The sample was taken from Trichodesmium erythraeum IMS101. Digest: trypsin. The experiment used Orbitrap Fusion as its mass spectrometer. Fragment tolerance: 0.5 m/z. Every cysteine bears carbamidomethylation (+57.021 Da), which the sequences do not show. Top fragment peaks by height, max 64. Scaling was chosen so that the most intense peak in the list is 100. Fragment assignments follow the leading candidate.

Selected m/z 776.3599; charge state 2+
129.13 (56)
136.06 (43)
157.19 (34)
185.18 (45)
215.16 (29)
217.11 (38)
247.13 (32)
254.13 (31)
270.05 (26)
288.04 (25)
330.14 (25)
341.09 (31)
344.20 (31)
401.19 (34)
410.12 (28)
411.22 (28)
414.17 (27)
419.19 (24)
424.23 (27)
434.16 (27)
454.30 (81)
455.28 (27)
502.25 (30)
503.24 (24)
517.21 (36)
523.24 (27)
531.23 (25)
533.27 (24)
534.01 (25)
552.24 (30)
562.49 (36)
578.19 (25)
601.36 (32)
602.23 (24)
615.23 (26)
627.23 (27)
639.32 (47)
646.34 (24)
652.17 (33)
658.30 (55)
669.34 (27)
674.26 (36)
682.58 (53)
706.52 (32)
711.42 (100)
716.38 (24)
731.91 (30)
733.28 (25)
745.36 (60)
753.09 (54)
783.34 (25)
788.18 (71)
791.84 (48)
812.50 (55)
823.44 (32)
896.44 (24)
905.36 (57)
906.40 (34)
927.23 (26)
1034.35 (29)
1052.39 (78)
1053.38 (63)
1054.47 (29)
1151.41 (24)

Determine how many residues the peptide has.
Residue count: 14.

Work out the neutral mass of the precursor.
(m/z − 1.00728) × 2 = 1550.705 Da.

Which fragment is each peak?
y4 454.30
y5 +F 601.36
y6 +G 658.30
y7 +S 745.36
y8 +C 905.36
y9 +F 1052.39
y10 +V 1151.41
b2 +LA 185.18
b4 +SE 401.19
y1-H2O 129.13
y9-H2O 1034.35
b3-H2O 254.13
a2 157.19
imm. Y 136.06
y4 iso1 455.28
y8 iso1 906.40
y9 iso1 1053.38

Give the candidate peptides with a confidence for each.
LASEVFCSGFYGSK - 0.99

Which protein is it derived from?
Sugar transferase (Tery_2521, Q111U7), residues 167 to 180.

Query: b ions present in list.
b2 and b4.